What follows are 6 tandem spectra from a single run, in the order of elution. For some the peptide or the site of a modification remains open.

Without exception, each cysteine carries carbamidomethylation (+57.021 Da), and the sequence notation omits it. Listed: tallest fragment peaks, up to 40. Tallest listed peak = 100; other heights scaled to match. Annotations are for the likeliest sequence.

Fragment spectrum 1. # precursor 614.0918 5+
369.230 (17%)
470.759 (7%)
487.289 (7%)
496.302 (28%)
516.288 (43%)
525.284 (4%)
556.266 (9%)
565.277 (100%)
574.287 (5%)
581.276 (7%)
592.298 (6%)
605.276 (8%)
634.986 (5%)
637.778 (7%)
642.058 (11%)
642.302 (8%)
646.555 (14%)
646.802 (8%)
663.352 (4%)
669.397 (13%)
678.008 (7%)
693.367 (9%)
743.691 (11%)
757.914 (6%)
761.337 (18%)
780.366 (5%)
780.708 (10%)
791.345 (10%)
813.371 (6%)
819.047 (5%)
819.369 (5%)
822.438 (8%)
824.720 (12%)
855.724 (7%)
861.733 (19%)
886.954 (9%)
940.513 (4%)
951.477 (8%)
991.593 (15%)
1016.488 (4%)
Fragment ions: -
Likeliest peptide: unknown

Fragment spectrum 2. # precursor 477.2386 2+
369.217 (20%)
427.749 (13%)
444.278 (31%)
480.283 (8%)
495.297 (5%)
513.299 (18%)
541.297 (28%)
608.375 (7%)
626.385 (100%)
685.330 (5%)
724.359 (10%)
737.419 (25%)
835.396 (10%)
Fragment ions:
444.278 → y4
724.359 → y6
513.299 → y5-H3PO4
626.385 → y6-H3PO4
835.396 → y7-NH3
Likeliest peptide: TQLS[Phospho]PSIK (0.90)
Protein's organism: Homo sapiens; Order taken from the database: T1-Q2, L3-S4, P5-K8

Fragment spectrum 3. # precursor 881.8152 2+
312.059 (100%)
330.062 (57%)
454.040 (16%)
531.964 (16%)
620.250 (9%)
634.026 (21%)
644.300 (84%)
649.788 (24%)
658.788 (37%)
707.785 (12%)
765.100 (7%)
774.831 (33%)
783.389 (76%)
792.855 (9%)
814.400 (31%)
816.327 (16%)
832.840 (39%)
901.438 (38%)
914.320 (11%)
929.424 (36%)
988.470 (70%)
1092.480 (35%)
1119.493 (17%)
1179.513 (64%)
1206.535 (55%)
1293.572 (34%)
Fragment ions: -
Likeliest peptide: not identified

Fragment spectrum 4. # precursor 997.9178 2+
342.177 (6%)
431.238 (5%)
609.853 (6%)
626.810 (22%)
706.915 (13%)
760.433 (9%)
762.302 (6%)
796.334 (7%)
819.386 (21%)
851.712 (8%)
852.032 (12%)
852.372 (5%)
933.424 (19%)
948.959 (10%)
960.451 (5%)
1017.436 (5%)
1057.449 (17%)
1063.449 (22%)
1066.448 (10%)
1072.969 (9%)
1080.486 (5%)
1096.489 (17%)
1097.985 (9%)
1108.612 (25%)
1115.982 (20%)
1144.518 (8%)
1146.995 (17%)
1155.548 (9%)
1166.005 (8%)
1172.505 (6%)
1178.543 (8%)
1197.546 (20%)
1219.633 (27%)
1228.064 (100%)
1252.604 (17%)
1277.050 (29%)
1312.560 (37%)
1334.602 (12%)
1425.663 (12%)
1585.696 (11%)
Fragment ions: -
Likeliest peptide: no reliable match

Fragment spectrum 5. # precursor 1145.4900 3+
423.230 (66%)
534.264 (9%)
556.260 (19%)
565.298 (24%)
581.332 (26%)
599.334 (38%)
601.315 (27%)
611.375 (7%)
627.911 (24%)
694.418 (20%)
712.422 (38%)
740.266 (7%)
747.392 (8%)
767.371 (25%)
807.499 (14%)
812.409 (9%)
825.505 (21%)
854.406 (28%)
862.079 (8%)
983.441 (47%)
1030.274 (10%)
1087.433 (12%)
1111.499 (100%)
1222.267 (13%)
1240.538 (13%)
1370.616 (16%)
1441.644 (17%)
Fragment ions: -
Likeliest peptide: no confident match

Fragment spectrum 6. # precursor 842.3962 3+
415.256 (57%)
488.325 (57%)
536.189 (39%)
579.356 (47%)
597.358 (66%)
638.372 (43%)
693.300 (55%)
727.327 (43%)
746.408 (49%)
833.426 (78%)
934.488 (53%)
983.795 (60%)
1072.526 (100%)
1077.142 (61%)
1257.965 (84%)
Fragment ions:
488.325 → y4
746.408 → y6
934.488 → y8
415.256 → b4
693.300 → y12-H3PO4²⁺
597.358 → b6-H2O
Likeliest peptide: SILTSLLLNSSQS[Phospho]S[Phospho]TSEETVLR (0.25) or SILTSLLLNSS[Phospho]QSS[Phospho]TSEETVLR (0.15) or SILTSLLLNSS[Phospho]QS[Phospho]STSEETVLR (0.10)
The doubt is over which residue is modified.

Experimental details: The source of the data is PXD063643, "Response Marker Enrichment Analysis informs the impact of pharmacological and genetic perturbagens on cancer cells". The sample under study is from Homo sapiens. Recorded for this sample: strain: P31/FUJ; material: acute myeloid leukaemia cell line cells; health: acute myeloid leukaemia; treatment: cytarabine; dose: 2 µM; time: 24 h; extract: phosphopeptide enrichment (TiO2). The protease used was trypsin. The spectra were recorded on Q Exactive.